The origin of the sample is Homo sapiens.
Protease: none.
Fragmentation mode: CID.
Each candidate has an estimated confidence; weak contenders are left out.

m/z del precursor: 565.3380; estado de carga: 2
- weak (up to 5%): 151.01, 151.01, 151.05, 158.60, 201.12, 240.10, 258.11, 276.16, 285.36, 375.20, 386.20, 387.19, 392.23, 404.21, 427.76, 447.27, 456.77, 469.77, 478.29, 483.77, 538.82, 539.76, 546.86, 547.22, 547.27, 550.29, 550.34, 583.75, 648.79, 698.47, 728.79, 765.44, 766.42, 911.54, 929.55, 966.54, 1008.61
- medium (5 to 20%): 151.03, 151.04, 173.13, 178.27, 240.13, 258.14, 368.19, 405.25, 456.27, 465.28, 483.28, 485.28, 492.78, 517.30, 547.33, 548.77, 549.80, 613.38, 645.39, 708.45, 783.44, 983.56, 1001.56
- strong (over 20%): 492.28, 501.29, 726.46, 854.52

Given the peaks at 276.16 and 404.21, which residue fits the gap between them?
Observed difference: 128.05. Matching residue: glutamine (Q). Residue mass: 128.06.

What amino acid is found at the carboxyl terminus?
K, that is, lysine.

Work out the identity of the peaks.
| m/z | ion |
|---|---|
| 276.16 | y2 +EK |
| 404.21 | y3 +Q |
| 517.30 | y4 +L |
| 645.39 | y5 +K |
| 929.55 | y7 +QR |
| 465.28 | y7++ |
| 201.12 | b2 +SI |
| 485.28 | b4 +QR |
| 613.38 | b5 +K |
| 726.46 | b6 +L |
| 854.52 | b7 +Q |
| 427.76 | b7++ |
| 983.56 | b8 +E |
| 492.28 | b8++ |
| 258.14 | y2-H2O |
| 386.20 | y3-H2O |
| 387.19 | y3-NH3 |
| 911.54 | y7-H2O |
| 456.27 | y7-H2O++ |
| 456.77 | y7-NH3++ |
| 708.45 | b6-H2O |
| 966.54 | b8-NH3 |
| 483.28 | b8-H2O++ |
| 483.77 | b8-NH3++ |
| 173.13 | a2 |
| 698.47 | a6 |
| 240.10 | internal QE-H2O |
| 258.11 | internal QE |

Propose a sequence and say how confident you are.
SIQRKLQEK - 99%

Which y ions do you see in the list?
y2, y3, y4, y5 and y7.